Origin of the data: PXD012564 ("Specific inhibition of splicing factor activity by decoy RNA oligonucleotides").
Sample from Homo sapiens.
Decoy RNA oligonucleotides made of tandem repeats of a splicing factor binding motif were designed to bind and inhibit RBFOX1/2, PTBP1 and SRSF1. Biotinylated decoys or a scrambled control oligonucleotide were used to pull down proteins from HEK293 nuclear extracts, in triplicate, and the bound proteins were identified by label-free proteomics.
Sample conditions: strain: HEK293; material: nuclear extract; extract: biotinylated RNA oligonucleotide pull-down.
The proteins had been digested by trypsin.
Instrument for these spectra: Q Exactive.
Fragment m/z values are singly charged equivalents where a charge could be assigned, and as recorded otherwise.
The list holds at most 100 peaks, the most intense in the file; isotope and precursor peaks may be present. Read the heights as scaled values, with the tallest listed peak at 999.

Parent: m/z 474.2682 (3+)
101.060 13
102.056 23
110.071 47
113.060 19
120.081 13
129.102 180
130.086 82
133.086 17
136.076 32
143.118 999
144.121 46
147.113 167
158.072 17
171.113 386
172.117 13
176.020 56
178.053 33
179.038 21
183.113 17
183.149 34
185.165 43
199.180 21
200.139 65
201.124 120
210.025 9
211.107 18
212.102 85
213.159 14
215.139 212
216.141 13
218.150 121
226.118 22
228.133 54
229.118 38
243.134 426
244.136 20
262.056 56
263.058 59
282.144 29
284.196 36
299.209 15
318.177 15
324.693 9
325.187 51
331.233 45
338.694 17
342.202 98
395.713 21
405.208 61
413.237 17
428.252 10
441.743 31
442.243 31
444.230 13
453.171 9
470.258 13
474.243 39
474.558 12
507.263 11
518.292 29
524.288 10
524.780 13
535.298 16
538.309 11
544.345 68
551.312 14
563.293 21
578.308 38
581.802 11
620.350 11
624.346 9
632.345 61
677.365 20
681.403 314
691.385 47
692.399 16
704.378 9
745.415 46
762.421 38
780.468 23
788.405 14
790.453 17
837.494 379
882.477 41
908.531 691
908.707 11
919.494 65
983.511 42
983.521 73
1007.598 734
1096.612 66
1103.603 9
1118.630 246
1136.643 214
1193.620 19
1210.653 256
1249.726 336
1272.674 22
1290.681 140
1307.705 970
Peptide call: LPNLTHLNLSGNK (very strong)
Molecular formula: C62H105N19O19; Share of listed intensity explained: 25%; Cleavages seen: 10 of 12; Protein match: Acidic leucine-rich nuclear phosphoprotein 32 family member B (ANP32B, Q92688); Protein positions: 87-99; Species: Homo sapiens; Neutral mass: 1419.783 Da
Peak labels: {"147.11": "y1", "318.18": "y3", "405.21": "y4", "518.29": "y5", "745.42": "y7", "882.48": "y8", "441.74": "y8(2+)", "983.52": "y9", "1096.61": "y10", "1210.65": "y11", "1307.71": "y12", "325.19": "b3", "338.69": "b6(2+)", "129.10": "y1-18", "130.09": "y1-17", "1193.62": "y11-17", "1290.68": "y12-17", "183.15": "a2", "428.25": "int. LNLS", "563.29": "int. PNLTH", "110.07": "imm(H)", "442.24": "y8(2+) 13C"}